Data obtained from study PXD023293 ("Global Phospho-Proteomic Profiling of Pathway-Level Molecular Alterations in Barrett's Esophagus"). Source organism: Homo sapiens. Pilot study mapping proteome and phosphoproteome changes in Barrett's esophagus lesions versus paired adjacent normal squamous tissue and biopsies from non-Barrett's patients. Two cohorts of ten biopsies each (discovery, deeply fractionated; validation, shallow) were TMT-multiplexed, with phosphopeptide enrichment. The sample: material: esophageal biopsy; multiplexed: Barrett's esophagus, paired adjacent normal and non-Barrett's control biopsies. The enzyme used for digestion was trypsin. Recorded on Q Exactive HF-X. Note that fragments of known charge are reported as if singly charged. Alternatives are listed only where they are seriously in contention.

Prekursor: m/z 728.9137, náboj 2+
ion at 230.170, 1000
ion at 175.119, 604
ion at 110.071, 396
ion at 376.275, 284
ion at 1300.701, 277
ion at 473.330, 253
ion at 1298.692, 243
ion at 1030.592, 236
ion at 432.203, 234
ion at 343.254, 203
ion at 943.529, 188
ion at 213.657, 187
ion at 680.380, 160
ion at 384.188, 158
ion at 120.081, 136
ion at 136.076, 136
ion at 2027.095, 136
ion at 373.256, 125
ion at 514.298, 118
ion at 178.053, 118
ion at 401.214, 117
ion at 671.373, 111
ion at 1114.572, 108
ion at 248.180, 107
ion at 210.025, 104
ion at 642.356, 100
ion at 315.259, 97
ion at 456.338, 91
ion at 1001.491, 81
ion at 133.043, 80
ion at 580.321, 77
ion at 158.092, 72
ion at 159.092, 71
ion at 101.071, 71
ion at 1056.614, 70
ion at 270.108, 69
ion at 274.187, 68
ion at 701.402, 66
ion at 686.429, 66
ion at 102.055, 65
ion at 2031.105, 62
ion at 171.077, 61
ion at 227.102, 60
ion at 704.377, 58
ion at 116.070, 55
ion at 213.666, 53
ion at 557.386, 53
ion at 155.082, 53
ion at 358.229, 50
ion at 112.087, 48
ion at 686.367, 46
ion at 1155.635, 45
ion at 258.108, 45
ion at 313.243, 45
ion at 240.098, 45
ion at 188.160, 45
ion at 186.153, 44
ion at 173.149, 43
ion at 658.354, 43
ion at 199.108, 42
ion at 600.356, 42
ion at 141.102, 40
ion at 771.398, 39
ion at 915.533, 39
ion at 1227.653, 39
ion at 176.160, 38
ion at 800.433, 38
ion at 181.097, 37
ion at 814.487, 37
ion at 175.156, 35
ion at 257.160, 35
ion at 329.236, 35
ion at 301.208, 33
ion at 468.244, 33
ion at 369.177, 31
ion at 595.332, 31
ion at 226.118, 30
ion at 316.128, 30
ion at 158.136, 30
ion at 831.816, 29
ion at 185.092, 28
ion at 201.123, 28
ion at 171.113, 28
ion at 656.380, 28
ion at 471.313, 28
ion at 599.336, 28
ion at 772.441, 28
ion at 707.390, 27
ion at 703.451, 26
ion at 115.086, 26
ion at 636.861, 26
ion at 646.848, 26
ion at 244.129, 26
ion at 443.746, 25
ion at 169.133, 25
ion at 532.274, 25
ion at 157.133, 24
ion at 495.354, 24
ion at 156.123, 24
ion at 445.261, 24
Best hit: (+229.16)-LITEQELPER 99%
Mods: a TMT 6/10/11-plex tag on the N-terminus; Molecular formula: C61[13C]4H110N15[15N]O21; Calculated monoisotopic mass: 1455.8136 Da; Intensity explained: 37%; Bonds covered: 8 of 9; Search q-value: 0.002; Measured neutral mass: 1455.813 Da
Ion assignments: Q immonium (101.071), E immonium (102.055), R-NH3 immonium (112.087), y1-NH3 (158.092), y1 (175.119), cleaved tag (230.170), a1 (315.259), b1 (343.254), y3-NH3 (384.188), y3 (401.214), b2 (456.338), int QELP (468.244), y4 (514.298), b3 (557.386), b4 (686.429), y6 (771.398), b5 (814.487), a6 (915.533), b6 (943.529), y8 (1001.491), b7 (1056.614), y9 (1114.572)